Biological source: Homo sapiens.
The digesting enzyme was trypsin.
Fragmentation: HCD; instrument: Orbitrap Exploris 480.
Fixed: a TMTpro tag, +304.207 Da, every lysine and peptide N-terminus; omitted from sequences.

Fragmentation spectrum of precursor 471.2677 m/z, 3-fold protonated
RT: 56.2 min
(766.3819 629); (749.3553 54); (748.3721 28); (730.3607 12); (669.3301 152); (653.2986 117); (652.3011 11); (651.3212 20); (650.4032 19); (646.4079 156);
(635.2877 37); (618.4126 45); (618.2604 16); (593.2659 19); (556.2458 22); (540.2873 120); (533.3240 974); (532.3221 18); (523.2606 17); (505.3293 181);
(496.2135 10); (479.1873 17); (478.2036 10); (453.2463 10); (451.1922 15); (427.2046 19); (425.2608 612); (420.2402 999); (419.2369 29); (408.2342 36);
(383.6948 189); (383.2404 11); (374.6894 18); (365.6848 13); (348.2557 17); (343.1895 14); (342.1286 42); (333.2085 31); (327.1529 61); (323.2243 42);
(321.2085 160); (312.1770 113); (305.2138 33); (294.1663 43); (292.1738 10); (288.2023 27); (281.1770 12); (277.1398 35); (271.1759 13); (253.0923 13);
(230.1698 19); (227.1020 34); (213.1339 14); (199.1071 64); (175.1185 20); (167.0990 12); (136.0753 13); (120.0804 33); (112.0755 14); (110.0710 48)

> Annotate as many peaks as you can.
- 175.1185: y1
- 540.2873: y4
- 669.3301: y5
- 766.3819: y6
- 383.6948: y6^2
- 420.2402: b1
- 533.3240: b2
- 646.4079: b3
- 523.2606: y4-NH3
- 651.3212: y5-H2O
- 652.3011: y5-NH3
- 748.3721: y6-H2O
- 749.3553: y6-NH3
- 374.6894: y6-H2O^2
- 505.3293: a2
- 618.4126: a3
- 199.1071: int(PE-CO)
- 227.1020: int(PE)
- 136.0753: Imm-Y
- 305.2138: tag ion

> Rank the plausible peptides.
DLLPETTYR (confidence 0.90)